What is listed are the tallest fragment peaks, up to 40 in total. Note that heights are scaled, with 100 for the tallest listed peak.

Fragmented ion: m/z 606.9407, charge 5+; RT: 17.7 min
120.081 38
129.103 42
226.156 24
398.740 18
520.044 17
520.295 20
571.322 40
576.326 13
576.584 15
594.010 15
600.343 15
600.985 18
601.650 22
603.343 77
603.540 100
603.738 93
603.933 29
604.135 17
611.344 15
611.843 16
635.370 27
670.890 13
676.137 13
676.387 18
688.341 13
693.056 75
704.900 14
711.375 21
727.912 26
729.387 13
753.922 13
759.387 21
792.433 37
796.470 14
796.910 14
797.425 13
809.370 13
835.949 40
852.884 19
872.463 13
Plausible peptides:
1) ESIAKAEPKPAEVRESIAKAEPKPAEVR [strong]
Theoretical neutral mass: 3029.6509 Da | Backbone bonds with an ion: 7 of 27 | Protein: Beta-defensin antibiotic antimicrobial defensin beta signal defensin bd-32 defb-32 (DEACI_2519, A0A8S0W8J0) | Species: Acididesulfobacillus acetoxydans | Observed mass: 3029.667 Da | Residues the ladder does not order: E1-A6, P8-K9, P10-E12, V13-R14, E15-E21, P22-K23, P24-R28
Interpreted peaks: 571.322 y5, 796.470 y7, 398.740 y7++, 594.010 y16+++, 693.056 y19+++, 600.343 b6, 729.387 b7, 753.922 b14++, 711.375 b7-H2O, 603.343 precursor-H2O^5, 603.540 precursor-NH3^5, 603.738 precursor-NH3^5 iso1, 603.933 precursor-NH3^5 iso2, 604.135 precursor-NH3^5 iso3

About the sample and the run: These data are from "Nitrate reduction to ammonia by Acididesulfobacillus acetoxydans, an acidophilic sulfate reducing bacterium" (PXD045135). Species sampled: Acididesulfobacillus acetoxydans. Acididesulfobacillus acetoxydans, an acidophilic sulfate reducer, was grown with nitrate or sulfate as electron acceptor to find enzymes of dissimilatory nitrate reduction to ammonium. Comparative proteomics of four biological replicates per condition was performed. Sample details: strain: DSM 29876; material: cells; medium: anoxic basal medium with glycerol and yeast extract; time: mid-exponential phase; treatment: sulfate as electron acceptor (20 mM sulfate). Cleavage enzyme: trypsin. Peptides were fragmented with HCD and the spectra were recorded on Orbitrap Exploris 480.